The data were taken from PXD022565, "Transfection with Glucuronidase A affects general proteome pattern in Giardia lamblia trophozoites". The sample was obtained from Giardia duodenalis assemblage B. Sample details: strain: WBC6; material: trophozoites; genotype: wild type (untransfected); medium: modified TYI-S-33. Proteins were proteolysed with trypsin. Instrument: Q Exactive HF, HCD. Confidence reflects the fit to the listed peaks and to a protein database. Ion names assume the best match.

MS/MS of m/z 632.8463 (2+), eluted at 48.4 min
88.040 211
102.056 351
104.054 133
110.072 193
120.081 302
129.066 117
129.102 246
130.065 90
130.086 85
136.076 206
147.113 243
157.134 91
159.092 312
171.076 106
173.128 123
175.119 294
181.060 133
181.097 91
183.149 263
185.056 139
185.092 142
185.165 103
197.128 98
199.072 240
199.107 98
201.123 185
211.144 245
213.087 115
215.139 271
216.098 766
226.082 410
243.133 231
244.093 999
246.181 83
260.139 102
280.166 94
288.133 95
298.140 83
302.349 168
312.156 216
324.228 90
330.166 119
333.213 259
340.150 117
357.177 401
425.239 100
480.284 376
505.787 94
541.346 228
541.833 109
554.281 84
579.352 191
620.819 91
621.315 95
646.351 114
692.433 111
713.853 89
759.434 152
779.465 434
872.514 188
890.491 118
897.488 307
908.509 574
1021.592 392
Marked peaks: 147.113 [y1] | 246.181 [y2] | 333.213 [y3] | 480.284 [y4] | 579.352 [y5] | 692.433 [y6] | 779.465 [y7] | 908.509 [y8] | 1021.592 [y9] | 244.093 [b2] | 357.177 [b3] | 129.102 [y1-H2O] | 130.086 [y1-NH3] | 890.491 [y8-H2O] | 226.082 [b2-H2O] | 340.150 [b3-NH3] | 216.098 [a2] | 173.128 [int. SL-CO] | 201.123 [int. SL] | 215.139 [int. EL-CO] | 243.133 [int. EL] | 312.156 [int. LES-H2O] | 330.166 [int. LES] | 102.056 [E immonium] | 120.081 [F immonium]
Top hit: NELESLVFSVK (prob. 90%)
Mass error: +5.5 ppm
Intensity explained: 57%
Bond coverage: 9 of 10
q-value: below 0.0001
Measured neutral mass: 1263.678 Da